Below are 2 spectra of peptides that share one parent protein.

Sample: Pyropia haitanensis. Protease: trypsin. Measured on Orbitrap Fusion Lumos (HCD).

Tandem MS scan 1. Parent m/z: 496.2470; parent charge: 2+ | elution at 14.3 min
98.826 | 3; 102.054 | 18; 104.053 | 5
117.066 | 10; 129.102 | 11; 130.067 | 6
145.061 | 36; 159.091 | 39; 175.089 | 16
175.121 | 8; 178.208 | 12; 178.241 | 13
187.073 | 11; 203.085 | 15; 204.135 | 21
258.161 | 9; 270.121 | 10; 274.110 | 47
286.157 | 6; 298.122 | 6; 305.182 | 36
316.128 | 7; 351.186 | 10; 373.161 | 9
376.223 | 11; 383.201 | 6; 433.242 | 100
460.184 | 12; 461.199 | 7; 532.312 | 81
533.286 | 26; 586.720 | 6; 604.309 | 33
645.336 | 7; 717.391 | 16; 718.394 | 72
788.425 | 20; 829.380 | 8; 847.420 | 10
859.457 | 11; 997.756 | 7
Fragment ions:
204.14,y2
305.18,y3
376.22,y4
433.24,y5
532.31,y6
718.39,y7
847.42,y8
145.06,b2
460.18,b4
129.10,y1-H2O
351.19,y7-NH3^2
117.07,a2
187.07,int. GE
258.16,int. WV-CO
286.16,int. WV
316.13,int. EW
102.05,imm E
159.09,imm W
Candidate: SGEWVGATGK
Estimated confidence: 0.99

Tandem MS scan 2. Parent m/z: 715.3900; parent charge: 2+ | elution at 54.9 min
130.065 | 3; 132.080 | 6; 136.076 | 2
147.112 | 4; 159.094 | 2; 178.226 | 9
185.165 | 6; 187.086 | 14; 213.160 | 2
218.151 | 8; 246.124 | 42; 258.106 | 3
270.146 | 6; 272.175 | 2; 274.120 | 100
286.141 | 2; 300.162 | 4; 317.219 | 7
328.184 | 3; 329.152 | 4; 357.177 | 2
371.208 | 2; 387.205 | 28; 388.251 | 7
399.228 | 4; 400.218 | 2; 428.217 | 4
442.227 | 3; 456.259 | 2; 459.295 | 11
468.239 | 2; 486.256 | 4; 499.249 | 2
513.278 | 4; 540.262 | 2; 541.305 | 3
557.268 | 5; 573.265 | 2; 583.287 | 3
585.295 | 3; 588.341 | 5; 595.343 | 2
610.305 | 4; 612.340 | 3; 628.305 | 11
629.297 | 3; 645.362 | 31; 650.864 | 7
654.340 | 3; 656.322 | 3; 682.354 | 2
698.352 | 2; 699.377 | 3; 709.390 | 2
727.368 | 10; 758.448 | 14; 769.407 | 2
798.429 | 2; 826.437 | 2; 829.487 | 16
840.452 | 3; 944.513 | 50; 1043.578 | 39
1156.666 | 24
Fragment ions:
147.11,y1
218.15,y2
317.22,y3
388.25,y4
459.30,y5
588.34,y6
645.36,y7
758.45,y8
829.49,y9
944.51,y10
1043.58,y11
1156.67,y12
274.12,b2
387.21,b3
371.21,y8-NH3^2
583.29,b5-H2O
654.34,b6-H2O
246.12,a2
185.17,int. LV-CO
213.16,int. LV
286.14,int. VDA
357.18,int. DALG
399.23,int. LVDA
159.09,imm W
Candidate: SWLVDALGEAAVAK
Estimated confidence: 0.99

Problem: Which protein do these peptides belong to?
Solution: Uncharacterized protein (I4F81_005154, A0ACC3BY12, Pyropia yezoensis).

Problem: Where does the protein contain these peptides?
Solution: SGEWVGATGK (141-150), SWLVDALGEAAVAK (235-248).

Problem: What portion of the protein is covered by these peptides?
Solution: 4% (24 of 559 residues).